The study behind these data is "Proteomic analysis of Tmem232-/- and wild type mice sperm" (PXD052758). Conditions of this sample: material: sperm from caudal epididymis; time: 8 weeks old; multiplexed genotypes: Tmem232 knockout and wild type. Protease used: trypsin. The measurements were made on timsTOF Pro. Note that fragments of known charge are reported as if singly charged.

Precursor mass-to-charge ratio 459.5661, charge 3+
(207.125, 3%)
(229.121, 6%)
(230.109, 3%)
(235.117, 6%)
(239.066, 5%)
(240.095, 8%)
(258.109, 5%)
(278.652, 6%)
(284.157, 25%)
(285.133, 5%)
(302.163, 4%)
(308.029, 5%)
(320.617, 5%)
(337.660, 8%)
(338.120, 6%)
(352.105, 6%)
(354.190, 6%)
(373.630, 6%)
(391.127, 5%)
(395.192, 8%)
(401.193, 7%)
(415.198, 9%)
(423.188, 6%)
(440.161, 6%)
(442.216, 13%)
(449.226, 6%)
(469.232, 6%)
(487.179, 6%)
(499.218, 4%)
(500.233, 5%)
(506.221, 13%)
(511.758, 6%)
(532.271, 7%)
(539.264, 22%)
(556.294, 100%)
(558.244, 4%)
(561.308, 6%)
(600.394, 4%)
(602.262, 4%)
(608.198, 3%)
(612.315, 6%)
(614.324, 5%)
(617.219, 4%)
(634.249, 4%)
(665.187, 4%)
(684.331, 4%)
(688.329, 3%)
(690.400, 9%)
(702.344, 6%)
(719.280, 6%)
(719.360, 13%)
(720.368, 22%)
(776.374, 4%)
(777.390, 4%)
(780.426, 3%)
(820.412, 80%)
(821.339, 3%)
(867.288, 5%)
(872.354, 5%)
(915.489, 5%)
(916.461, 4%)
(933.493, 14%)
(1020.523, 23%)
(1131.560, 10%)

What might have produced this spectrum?
VEQSLTYPHFR
Assignment confidence: near certain

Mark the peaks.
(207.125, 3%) [int. PH-CO]
(229.121, 6%) [b2+]
(230.109, 3%) [n/a]
(235.117, 6%) [int. PH]
(239.066, 5%) [n/a]
(240.095, 8%) [int. EQ-H2O]
(258.109, 5%) [int. EQ]
(278.652, 6%) [y4++]
(284.157, 25%) [n/a]
(285.133, 5%) [int. HF]
(302.163, 4%) [n/a]
(308.029, 5%) [n/a]
(320.617, 5%) [n/a]
(337.660, 8%) [n/a]
(338.120, 6%) [n/a]
(352.105, 6%) [n/a]
(354.190, 6%) [n/a]
(373.630, 6%) [n/a]
(391.127, 5%) [n/a]
(395.192, 8%) [n/a]
(401.193, 7%) [n/a]
(415.198, 9%) [n/a]
(423.188, 6%) [n/a]
(440.161, 6%) [n/a]
(442.216, 13%) [y3-NH3+]
(449.226, 6%) [n/a]
(469.232, 6%) [n/a]
(487.179, 6%) [n/a]
(499.218, 4%) [n/a]
(500.233, 5%) [n/a]
(506.221, 13%) [n/a]
(511.758, 6%) [n/a]
(532.271, 7%) [n/a]
(539.264, 22%) [y4-NH3+]
(556.294, 100%) [y4+]
(558.244, 4%) [n/a]
(561.308, 6%) [n/a]
(600.394, 4%) [n/a]
(602.262, 4%) [n/a]
(608.198, 3%) [n/a]
(612.315, 6%) [n/a]
(614.324, 5%) [n/a]
(617.219, 4%) [n/a]
(634.249, 4%) [n/a]
(665.187, 4%) [n/a]
(684.331, 4%) [n/a]
(688.329, 3%) [n/a]
(690.400, 9%) [n/a]
(702.344, 6%) [n/a]
(719.280, 6%) [n/a]
(719.360, 13%) [y5+]
(720.368, 22%) [n/a]
(776.374, 4%) [n/a]
(777.390, 4%) [n/a]
(780.426, 3%) [n/a]
(820.412, 80%) [y6+]
(821.339, 3%) [n/a]
(867.288, 5%) [n/a]
(872.354, 5%) [n/a]
(915.489, 5%) [y7-H2O+]
(916.461, 4%) [y7-NH3+]
(933.493, 14%) [y7+]
(1020.523, 23%) [y8+]
(1131.560, 10%) [y9-NH3+]